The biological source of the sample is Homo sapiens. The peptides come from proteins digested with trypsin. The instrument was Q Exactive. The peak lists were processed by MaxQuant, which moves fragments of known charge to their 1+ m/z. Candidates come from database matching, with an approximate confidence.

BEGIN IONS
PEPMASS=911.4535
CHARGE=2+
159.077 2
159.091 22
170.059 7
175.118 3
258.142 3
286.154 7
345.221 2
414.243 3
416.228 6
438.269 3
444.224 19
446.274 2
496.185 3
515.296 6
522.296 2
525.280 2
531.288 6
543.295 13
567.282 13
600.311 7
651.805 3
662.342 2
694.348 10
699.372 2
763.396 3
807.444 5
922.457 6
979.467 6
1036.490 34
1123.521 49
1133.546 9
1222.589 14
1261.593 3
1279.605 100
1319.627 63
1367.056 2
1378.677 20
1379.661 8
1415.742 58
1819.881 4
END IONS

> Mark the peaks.
175.12 (y1), 446.27 (y4), 662.34 (y6), 763.40 (y7), 979.47 (y9), 1036.49 (y10), 1123.52 (y11), 1222.59 (y12), 1279.61 (y13), 1378.68 (y14), 159.08 (b2), 258.14 (b3), 444.22 (b4), 543.30 (b5), 600.31 (b6), 699.37 (b7), 1261.59 (y13-H2O), 525.28 (b5-H2O), 416.23 (a4), 515.30 (a5), 286.15 (internal-VW), 159.09 (imm W)

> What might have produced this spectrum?
TGVWVGVSGSETSEALSR [secure, 99%]

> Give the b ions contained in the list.
b2, b3, b4, b5, b6 and b7.